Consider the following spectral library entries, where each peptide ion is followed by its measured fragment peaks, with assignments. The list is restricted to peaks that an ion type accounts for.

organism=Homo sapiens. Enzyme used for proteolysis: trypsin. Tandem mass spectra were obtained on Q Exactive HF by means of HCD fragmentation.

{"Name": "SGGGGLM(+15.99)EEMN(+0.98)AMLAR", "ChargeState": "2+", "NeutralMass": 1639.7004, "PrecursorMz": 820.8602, "mz_array": [145.061,175.120,202.083,228.135,246.157,277.086,298.116,316.127,359.241,401.216,406.132,411.200,429.210,490.282,512.248,558.238,561.319,676.347,788.864,807.387,918.423,936.431,1047.457,1065.475,1148.513,1194.502,1212.514], "intensity_array": [73,331,73,66,307,134,379,233,256,378,94,250,153,297,115,77,1000,807,66,687,74,499,136,785,591,72,360], "label": ["b2","y1","b3","int GGL","y2","int M(+15.99)E","b5-H2O","b5","y3","a6","int M(+15.99)EE","b6-H2O","b6","y4","b7-CH4SO","b7-H2O","y5","y6","parent-CH4SO^2+","y7","y8-H2O","y8","y9-H2O","y9","y10-CH4SO","y10-H2O","y10"]}
Match probability: 99%